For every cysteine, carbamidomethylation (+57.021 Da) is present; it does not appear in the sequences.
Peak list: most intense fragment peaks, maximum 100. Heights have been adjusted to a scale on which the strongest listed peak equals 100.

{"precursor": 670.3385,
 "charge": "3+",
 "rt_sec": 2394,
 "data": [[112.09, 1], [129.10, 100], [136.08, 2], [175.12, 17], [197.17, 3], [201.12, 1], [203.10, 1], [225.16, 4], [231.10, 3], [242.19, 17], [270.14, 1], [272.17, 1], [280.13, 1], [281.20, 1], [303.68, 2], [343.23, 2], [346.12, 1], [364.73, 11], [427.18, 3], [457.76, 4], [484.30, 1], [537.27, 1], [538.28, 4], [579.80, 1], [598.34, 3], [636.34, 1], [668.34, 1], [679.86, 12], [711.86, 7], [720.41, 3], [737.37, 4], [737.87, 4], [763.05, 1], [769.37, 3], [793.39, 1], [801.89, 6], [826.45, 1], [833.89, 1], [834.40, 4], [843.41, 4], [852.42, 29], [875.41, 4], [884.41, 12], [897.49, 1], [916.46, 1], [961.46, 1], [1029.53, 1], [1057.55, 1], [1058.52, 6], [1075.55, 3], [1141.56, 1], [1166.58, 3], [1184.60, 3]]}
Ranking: {"LKTEDSLM[Oxidation]PEEEFLRR": 0.99}
Precursor mass error: +0.1 ppm | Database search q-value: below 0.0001 | Source protein: Splicing factor 3A subunit 1 (SF3A1, Q15459) | Protein positions: 685-700 | Taxon: Homo sapiens | Residues whose order the peaks leave open: L1-K2, L7-M8, P9-E11, E12-R15
Identified fragments:
175.12  y1
720.41  y5
1075.55  y8
538.28  y8++
668.34  y10++
711.86  y11++
769.37  y12++
833.89  y13++
884.41  y14++
242.19  b2
343.23  b3
1057.55  y8-H2O
1058.52  y8-NH3
636.34  y10-CH4SO++
679.86  y11-CH4SO++
737.37  y12-CH4SO++
801.89  y13-CH4SO++
852.42  y14-CH4SO++
875.41  y14-H2O++
225.16  b2-NH3
346.12  int. TED
112.09  imm(R-NH3)
737.87  y12-CH4SO++ iso1

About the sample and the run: Antibody cross-linked to CNBr-activated Sepharose 4B, pull-down from membrane or nuclear extracts; target band excised from Coomassie-stained SDS-PAGE, in-gel digested; LC-MS/MS on Q Exactive or LTQ Orbitrap Velos. The sample: material: SDS-PAGE gel band of immunoprecipitate; treatment: immunoprecipitation with monoclonal antibody; extract: antibody pull-down, in-gel digest. Proteins were subjected to digestion with trypsin. Fragmentation was carried out by HCD.